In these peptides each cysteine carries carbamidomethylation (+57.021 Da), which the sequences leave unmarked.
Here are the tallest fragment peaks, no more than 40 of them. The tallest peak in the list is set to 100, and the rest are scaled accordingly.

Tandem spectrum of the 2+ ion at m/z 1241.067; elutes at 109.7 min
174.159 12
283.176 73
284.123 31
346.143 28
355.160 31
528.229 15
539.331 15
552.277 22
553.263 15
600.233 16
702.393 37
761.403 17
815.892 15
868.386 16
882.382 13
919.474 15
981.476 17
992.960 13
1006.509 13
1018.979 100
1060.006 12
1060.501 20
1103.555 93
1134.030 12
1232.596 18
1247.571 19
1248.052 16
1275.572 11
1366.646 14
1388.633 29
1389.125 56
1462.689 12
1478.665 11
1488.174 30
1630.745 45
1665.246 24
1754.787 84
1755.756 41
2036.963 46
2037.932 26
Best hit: VDMVPGKPMCVESFSDYPPLGR
Conf.: 90%
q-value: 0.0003 | Neutral mass: 2480.119 Da | Residues the ladder does not order: V1-D2, P5-K7, P8-C10, V11-D16, P18-R22
Marked peaks: int(PGK) = 283.176, b3 = 346.143, y5 = 539.331, y6 = 702.393, y18 2+ = 1018.979, y19-NH3 2+ = 1060.006, y19-NH3 2+ isotope = 1060.501, y20 2+ = 1134.030, y12 = 1366.646, y15 = 1754.787, y18 = 2036.963

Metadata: organism=Cricetulus griseus. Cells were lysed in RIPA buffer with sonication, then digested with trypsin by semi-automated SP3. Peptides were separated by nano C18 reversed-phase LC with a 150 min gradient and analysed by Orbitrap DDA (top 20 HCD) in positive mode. The proteins underwent trypsin digestion. Recorded with HCD fragmentation (instrument: Orbitrap Eclipse).